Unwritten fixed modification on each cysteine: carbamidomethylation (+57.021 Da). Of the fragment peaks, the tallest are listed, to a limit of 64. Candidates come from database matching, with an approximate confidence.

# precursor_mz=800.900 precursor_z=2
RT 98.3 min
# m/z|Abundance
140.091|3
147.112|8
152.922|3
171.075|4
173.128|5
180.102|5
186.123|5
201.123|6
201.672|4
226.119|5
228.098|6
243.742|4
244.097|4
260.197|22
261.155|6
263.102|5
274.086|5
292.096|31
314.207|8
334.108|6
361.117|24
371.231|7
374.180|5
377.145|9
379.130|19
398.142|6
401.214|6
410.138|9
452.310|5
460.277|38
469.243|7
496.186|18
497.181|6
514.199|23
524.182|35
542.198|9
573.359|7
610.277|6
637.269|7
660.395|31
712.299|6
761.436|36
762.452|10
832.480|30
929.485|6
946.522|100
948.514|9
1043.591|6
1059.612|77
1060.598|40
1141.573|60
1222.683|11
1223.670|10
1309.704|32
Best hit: SGM(ox)SYINATSIAEIK - confident
Modified residues: oxidation on M3
Chemical formula: C68H113N17O25S
Share of listed intensity explained: 68%
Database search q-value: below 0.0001
Source protein: Guanosine monophosphate reductase (B9G79_10140, A0A1Z3N8V4)
Order not fixed by the main ion series: S1-M3, A12-E13
Ion assignments:
147.11 → y1
173.13 → internal SI-28
201.12 → internal SI
228.10 → b3-64
260.20 → y2
274.09 → b3-18
292.10 → b3
361.12 → b4-18
371.23 → y3-18
379.13 → b4
398.14 → internal M(ox)SY
460.28 → y4
514.20 → a5
524.18 → b5-18
542.20 → b5
573.36 → y5
637.27 → b6-18
660.40 → y6
761.44 → y7
832.48 → y8
929.49 → y9-17
946.52 → y9
1059.61 → y10
1222.68 → y11
1309.70 → y12

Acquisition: Sample details: organism: Bdellovibrio bacteriovorus; material: cells; extract: whole cell extract; method: Q Exactive, HCD, 120 min gradient. Proteins were digested with trypsin. Fragmentation: HCD.